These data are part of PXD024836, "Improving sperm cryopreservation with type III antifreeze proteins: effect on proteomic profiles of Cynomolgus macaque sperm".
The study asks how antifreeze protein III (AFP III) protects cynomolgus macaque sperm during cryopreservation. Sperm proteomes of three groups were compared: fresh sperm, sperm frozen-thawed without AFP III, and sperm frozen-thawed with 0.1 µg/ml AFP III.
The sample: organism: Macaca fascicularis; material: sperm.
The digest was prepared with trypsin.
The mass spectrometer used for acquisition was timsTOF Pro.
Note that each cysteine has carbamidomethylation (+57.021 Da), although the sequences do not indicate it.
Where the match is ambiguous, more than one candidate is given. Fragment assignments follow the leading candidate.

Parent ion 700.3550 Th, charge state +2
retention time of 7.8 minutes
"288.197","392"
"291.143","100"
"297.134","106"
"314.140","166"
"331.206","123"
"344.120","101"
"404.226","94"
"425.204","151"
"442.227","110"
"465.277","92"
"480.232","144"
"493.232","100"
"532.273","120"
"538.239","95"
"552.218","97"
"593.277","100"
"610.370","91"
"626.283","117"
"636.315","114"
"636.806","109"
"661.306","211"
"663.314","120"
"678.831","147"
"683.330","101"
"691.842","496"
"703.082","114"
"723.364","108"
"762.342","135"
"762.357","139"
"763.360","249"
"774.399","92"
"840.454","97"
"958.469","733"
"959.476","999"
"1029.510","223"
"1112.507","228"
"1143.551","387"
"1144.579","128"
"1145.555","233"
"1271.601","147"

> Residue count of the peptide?
It has 12 residues.

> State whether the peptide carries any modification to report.
No reportable modification.

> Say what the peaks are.
y2 288.197
internal-QNA 314.140
b4-NH3 425.204
b4 442.227
y4 532.273
y11^2 636.315
y5 661.306
parent-NH3^2 691.842
y6 762.357
y8 958.469
y9 1029.510
b10 1112.507
y10 1143.551
y11 1271.601

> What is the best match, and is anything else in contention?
{"KQNAPVTEEDLR": "very strong, 99%"}

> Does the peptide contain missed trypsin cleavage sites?
Yes: after K1 (1 in all).

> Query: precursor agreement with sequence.
Expected m/z 700.3624; deviation -10.6 ppm.